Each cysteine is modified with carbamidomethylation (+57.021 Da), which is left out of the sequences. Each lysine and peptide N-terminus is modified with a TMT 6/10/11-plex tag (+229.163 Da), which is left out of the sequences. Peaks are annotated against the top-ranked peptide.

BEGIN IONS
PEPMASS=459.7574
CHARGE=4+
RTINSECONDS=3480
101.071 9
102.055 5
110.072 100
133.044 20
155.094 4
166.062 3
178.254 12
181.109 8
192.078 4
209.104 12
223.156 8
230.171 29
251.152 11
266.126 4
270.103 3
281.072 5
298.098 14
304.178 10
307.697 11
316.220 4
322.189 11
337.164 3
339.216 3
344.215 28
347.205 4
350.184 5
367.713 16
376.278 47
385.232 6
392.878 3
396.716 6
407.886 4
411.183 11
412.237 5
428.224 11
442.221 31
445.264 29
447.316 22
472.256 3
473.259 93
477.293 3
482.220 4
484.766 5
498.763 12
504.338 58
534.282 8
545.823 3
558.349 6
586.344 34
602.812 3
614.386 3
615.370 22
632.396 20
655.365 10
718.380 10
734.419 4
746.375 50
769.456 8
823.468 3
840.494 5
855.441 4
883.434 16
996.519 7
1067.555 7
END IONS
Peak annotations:
m/z 376.278: y1+ +K
m/z 447.316: y2+ +A
m/z 504.338: y3+ +G
m/z 632.396: y4+ +Q
m/z 769.456: y5+ +H
m/z 385.232: y5++
m/z 840.494: y6+ +A
m/z 477.293: y7++ +L
m/z 545.823: y8++ +H
m/z 344.215: b1+ +N
m/z 473.259: b2+ +E
m/z 586.344: b3+ +I
m/z 746.375: b4+ +C
m/z 883.434: b5+ +H
m/z 442.221: b5++
m/z 996.519: b6+ +L
m/z 498.763: b6++
m/z 1067.555: b7+ +A
m/z 534.282: b7++
m/z 602.812: b8++ +H
m/z 614.386: y4-H2O+
m/z 615.370: y4-NH3+
m/z 823.468: y6-NH3+
m/z 412.237: y6-NH3++
m/z 316.220: a1+
m/z 445.264: a2+
m/z 558.349: a3+
m/z 718.380: a4+
m/z 855.441: a5+
m/z 181.109: AH-CO internal
m/z 209.104: AH internal
m/z 223.156: HL-CO internal
m/z 251.152: HL internal
m/z 266.126: HQ internal
m/z 270.103: CH-CO internal
m/z 298.098: CH internal
m/z 322.189: HLA internal
m/z 337.164: AHQ internal
m/z 411.183: ICH internal
m/z 482.220: CHLA internal
m/z 101.071: imm. Q
m/z 102.055: imm. E
m/z 110.072: imm. H
m/z 133.044: imm. C(cam)
m/z 230.171: intact tag
Proposed sequence: NEICHLAHQGAK
Match confidence: 0.99
Mods: only the fixed ones
Precursor error: +6.9 ppm
Backbone bonds with an ion: 11 of 11
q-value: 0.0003
From protein: Aspartokinase (Dhaf_3659, B8FQY9)
Protein positions: 203-214
Specificity: one end was not made by the enzyme
Stretches of unproven order: none

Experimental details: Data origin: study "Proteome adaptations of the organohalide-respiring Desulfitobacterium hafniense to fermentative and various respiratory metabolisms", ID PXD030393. Source organism: Desulfitobacterium hafniense DCB-2. Digestion: trypsin. Recorded with HCD fragmentation (instrument: Orbitrap Fusion Lumos).